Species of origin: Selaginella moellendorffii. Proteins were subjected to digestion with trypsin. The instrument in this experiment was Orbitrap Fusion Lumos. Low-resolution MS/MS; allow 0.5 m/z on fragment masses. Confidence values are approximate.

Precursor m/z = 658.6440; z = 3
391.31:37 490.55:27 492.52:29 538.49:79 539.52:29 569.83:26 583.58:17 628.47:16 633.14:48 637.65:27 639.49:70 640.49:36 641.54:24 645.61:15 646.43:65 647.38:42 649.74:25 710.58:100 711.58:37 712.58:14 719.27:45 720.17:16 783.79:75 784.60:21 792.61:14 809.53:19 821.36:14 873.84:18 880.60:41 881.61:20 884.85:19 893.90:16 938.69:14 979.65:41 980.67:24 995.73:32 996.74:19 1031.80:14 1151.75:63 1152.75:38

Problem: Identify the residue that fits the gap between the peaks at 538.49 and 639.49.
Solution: The gap comes to 101.00. The residue that fits is threonine (T), residue mass 101.05.

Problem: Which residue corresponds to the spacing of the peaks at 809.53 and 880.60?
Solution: Here the gap is 71.07, a match for alanine (A) with its residue mass of 71.04.

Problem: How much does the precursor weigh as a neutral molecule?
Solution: Neutral mass = 3 × (m/z − 1.00728) = 1972.910 Da.

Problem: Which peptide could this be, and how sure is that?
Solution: TSNEDVYAVGDIATFPM[Oxidation]K (99%)

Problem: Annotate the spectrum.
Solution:
  391.31 y3
  490.55 b9²⁺
  538.49 y4
  539.52 y4 13C
  583.58 y11²⁺
  628.47 b6-H2O
  633.14 b12²⁺
  639.49 y5
  640.49 y5 13C
  646.43 b6
  710.58 y6
  711.58 y6 13C
  719.27 b14²⁺
  783.79 b15-H2O²⁺
  792.61 b15²⁺
  809.53 b7
  880.60 b8
  881.61 b8 13C
  884.85 y16-H2O²⁺
  893.90 y16²⁺
  938.69 y8
  979.65 b9
  980.67 b9 13C
  995.73 y9
  996.74 y9 13C
  1151.75 b11
  1152.75 b11 13C

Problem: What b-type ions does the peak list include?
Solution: b6, b7, b8, b9, b11, b12, b14 and b15.

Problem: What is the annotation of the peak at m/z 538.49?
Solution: What appears at m/z 538.49 is y4, namely the last 4 residues (FPMK), charge 1+.

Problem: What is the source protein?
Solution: monodehydroascorbate reductase (NADH) (SELMODRAFT_272297, D8TBB8), residues 287 to 304.

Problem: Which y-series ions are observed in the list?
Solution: y3, y4, y5, y6, y8, y9, y11 and y16.